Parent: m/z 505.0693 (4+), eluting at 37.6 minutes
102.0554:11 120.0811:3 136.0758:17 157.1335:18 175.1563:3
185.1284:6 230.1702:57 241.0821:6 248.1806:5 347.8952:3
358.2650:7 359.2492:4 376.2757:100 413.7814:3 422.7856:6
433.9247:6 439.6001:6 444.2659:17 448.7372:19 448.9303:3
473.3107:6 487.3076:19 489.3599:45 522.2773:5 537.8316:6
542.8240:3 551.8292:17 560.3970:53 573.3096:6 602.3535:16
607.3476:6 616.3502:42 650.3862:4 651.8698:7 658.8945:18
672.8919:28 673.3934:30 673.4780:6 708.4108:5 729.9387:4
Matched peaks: y1+ = 376.28, y2+ = 489.36, y3+ = 560.40, y4+ = 673.48, y9++ = 651.87, b1+ = 358.27, b3++ = 422.79, b4++ = 487.31, b5++ = 551.83, b6++ = 616.35, b7++ = 672.89, b7+++ = 448.93, y1-NH3+ = 359.25, b3-H2O++ = 413.78, b5-H2O++ = 542.82, b6-H2O++ = 607.35, int(IA-CO) = 157.13, int(IA) = 185.13, Imm-E = 102.06, cleaved tag = 230.17, b7++ iso1 = 673.39
Possible identities: {"(+229.16)-KK(+229.16)EEEELIALK(+229.16)": "probable, 90%", "K(+229.16)K(+229.16)EEEELIALK(+229.16)": "outside chance, 5%"}
The peaks do not settle the modification site.
PTMs: a TMT 6/10/11-plex tag on the N-terminus, a TMT 6/10/11-plex tag on K2 and a TMT 6/10/11-plex tag on K11 | Theoretical neutral mass: 2016.2439 Da | Precursor mass error: +2.1 ppm | Share of listed intensity explained: 75% | Observed mass: 2016.248 Da

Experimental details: Sample source (organism): Mus musculus. Experimental condition: strain: C57BL/6 background; material: tibialis anterior muscle; health: mixed: healthy and Duchenne muscular dystrophy models; multiplexed genotypes: wild type, mdx, mdx52 (3 mice each); fraction: IEF fraction 53. The proteins were cleaved with trypsin. Fragmentation: HCD; instrument: Q Exactive.